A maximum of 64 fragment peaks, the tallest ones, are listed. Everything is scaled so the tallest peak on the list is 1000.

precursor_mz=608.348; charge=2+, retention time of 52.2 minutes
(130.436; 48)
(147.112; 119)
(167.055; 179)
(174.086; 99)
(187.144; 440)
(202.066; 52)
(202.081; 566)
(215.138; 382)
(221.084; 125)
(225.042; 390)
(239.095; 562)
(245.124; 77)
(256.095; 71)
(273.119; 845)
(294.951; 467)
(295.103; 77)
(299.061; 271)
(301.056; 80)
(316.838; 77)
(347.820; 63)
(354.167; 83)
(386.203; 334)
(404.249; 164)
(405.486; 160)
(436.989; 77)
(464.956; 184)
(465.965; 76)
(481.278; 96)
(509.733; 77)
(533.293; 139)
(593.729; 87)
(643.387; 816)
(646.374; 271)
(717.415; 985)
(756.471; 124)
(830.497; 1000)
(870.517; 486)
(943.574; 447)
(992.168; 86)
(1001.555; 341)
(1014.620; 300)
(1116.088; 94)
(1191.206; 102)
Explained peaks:
147.112: y(1)
404.249: y(4)
533.293: y(5)
646.374: y(6)
717.415: y(7)
830.497: y(8)
943.574: y(9)
1014.620: y(10)
202.081: b(2)
273.119: b(3)
386.203: b(4)
256.095: b(3)-NH3
481.278: b(5)-H2O
174.086: a(2)
245.124: a(3)
Candidate sequences:
1. NSALIALQ[Deamidated]GSLK: 99%
Modified residues: deamidation on Q8
From protein: Mastermind-like protein 2 (MAML2, Q8IZL2)
Residues whose order the peaks leave open: N1-S2, G9-L11

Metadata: organism=Homo sapiens. The peptides come from proteins digested with trypsin. Fragmented using HCD.